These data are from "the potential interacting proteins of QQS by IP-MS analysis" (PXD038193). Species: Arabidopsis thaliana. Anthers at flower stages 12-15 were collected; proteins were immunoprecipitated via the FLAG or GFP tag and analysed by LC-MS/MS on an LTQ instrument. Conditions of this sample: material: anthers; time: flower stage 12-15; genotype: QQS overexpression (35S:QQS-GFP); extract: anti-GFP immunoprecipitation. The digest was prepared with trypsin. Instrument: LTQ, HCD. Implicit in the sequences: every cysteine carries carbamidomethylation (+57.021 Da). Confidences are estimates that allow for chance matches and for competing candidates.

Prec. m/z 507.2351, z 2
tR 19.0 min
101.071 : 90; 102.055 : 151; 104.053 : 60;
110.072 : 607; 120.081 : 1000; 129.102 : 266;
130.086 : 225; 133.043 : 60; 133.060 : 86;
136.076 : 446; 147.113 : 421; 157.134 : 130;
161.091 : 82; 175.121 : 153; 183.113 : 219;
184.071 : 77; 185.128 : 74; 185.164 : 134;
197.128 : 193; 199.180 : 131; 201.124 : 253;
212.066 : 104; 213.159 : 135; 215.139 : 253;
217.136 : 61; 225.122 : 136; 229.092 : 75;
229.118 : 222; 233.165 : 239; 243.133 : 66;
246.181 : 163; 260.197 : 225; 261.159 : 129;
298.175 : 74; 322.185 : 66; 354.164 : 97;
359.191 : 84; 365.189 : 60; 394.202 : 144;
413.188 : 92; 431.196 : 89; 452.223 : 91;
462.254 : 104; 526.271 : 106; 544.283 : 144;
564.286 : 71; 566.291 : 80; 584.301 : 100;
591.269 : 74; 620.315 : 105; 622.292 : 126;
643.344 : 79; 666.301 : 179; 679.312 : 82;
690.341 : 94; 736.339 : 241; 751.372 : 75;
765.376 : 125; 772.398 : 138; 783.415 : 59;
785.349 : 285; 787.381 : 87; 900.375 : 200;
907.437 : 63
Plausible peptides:
* LDYCSDLK: almost certain
Formula: C43H68N10O16S; Mass error: +2.1 ppm; Share of listed intensity explained: 28%; Bonds covered: 6 of 7; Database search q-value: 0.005; Source protein: Trifunctional UDP-glucose 4,6-dehydratase/UDP-4-keto-6-deoxy-D-glucose 3,5-epimerase/UDP-4-keto-L-rhamnose-reductase RHM2 (RHM2, Q9LPG6); Organism: Arabidopsis thaliana; Neutral mass: 1012.456 Da; Order not shown by the fragments: S5-D6
Interpreted peaks:
136.076 Imm-Y
147.113 y1
785.349 y6
129.102 y1-H2O
201.124 a2
130.086 y1-NH3
260.197 y2
229.118 b2
900.375 y7
622.292 y5
462.254 y4
133.043 Imm-C(cam)